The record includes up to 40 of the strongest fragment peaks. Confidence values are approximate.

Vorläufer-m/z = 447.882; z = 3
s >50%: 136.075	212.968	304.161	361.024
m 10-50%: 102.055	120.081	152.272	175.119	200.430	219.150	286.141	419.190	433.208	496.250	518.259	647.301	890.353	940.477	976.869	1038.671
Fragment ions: 175.119 (y1); 419.190 (y3); 518.259 (y4); 647.301 (y5); 304.161 (b3); 433.208 (b4); 219.150 (a2); 286.141 (int(GEV)); 102.055 (imm. E); 120.081 (imm. F); 136.075 (imm. Y)
Peptide candidates:
#1 VFGEVYEVDER - 99%
PTMs: none; Formula: C60H88N14O21; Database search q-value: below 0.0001; Organism: Bos taurus; Neutral mass: 1340.624 Da; Order taken from the database: V1-G3, V5-Y6, D9-E10

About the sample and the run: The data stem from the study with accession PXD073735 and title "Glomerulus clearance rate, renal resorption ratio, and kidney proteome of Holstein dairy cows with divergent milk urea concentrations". The sample comes from Bos taurus. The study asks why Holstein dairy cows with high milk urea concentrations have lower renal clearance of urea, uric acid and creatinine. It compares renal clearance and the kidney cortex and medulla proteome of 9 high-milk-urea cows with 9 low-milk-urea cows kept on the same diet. The sample: strain: German Holstein; material: kidney cortex and medulla; medium: total mixed ration, 15% crude protein. Protein cleavage by trypsin. Instrument = Q Exactive HF.